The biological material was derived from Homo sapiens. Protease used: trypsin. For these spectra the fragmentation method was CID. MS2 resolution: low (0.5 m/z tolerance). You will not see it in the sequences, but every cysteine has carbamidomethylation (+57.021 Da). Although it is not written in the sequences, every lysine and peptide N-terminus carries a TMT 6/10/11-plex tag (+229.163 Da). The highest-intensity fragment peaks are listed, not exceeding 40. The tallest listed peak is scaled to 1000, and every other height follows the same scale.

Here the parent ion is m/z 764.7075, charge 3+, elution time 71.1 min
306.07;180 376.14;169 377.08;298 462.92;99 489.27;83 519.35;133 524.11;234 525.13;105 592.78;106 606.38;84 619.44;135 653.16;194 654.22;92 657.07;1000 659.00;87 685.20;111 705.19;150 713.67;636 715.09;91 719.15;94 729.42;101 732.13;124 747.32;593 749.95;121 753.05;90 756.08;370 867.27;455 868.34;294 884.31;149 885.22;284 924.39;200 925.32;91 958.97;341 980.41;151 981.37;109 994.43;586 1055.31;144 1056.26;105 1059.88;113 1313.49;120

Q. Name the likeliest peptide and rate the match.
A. VYFDETAQEIVDEFAMR [confident, 99%]

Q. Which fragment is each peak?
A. 306.07 y2, 377.08 y3, 524.11 y4, 653.16 y5, 867.27 y7, 980.41 y8, 619.44 y10 2+, 705.19 y12 2+, 1055.31 b7, 592.78 b8 2+, 657.07 b9 2+, 713.67 b10 2+, 885.22 b13 2+, 994.43 b15 2+, 1059.88 b16 2+, 525.13 y4 isotope, 654.22 y5 isotope, 868.34 y7 isotope, 981.37 y8 isotope, 1056.26 b7 isotope

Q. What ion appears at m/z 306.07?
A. The identity of the m/z 306.07 peak is y2: the last 2 residues (MR), charge 1+.

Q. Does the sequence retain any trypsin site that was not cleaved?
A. None present.

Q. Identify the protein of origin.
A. Protein unc-13 homolog B (UNC13B, O14795), residues 776 to 792.